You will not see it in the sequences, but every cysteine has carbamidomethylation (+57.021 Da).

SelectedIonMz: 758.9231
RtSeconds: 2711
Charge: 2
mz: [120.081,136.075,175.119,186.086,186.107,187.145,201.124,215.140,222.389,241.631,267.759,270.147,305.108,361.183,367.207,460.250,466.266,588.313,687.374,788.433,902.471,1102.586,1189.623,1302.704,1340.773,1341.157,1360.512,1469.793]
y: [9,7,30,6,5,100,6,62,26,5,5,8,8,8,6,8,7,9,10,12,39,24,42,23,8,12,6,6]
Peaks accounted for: 187.145 = a_2; 215.140 = b_2; 1189.623 = y_11; 902.471 = y_8; 175.119 = y_1; 1102.586 = y_10; 1302.704 = y_12; 788.433 = y_7; 687.374 = y_6; 588.313 = y_5; 460.250 = y_4; 361.183 = y_3; 201.124 = LS internal
Assignment: TLLSSINTVQVADR
Match confidence: 0.99
Chemical formula: C64H113N19O23
Intensity explained: 75%
Organism: Sordaria macrospora
Neutral mass: 1515.832 Da
Order taken from the database: T1-L2, S5-I6, A12-D13

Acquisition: Species of origin: Sordaria macrospora. Recorded for this sample: genotype: wild type; medium: SWG medium. Proteolytic enzyme: trypsin. Instrument used: Q Exactive HF. Fragmentation used: HCD.